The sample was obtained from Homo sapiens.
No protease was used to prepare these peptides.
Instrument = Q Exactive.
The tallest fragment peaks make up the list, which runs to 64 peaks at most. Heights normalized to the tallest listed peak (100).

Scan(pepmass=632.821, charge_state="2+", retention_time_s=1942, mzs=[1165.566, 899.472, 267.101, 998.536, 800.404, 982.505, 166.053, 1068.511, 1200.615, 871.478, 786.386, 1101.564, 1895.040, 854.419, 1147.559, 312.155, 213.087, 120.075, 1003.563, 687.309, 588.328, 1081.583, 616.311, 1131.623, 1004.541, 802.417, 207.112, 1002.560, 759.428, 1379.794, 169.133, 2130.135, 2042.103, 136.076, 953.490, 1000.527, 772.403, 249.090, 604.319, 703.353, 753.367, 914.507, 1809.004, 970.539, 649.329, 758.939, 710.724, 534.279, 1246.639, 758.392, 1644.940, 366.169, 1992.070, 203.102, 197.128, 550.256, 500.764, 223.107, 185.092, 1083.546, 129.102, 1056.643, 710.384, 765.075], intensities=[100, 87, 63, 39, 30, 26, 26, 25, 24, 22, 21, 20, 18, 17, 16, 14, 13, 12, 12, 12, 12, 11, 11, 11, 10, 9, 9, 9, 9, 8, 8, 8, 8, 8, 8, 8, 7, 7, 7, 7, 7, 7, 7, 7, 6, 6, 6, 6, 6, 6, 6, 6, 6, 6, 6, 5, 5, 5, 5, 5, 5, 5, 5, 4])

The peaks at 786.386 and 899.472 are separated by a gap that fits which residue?
Difference 113.086, in line with leucine or isoleucine (L/I) (residue mass 113.084).

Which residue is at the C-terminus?
M (methionine).

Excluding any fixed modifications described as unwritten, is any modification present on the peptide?
Yes, it has oxidation on M11.

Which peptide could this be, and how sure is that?
VPDVTHHLVTM(+15.99) [confident, 99%]

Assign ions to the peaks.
{"y1": 166.05, "y2": 267.10, "y3": 366.17, "y5": 616.31, "y6": 753.37, "y7": 854.42, "y8": 953.49, "y9": 1068.51, "y10": 1165.57, "b2": 197.13, "b3": 312.16, "b6": 649.33, "b7": 786.39, "b8": 899.47, "b9": 998.54, "y2-CH4SO": 203.10, "y2-H2O": 249.09, "y10-CH4SO": 1101.56, "y10-H2O": 1147.56, "b10-H2O": 1081.58, "a2": 169.13, "a7": 758.39, "a8": 871.48, "a9": 970.54, "int. PD-CO": 185.09, "int. PD": 213.09}

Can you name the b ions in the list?
b2, b3, b6, b7, b8 and b9.

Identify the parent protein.
Zinc finger protein 410 (ZNF410, Q86VK4), residues 437 to 447.

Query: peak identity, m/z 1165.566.
The peak at m/z 1165.566 is the ion y10, which here means the last 10 residues (PDVTHHLVTM), charge 1+.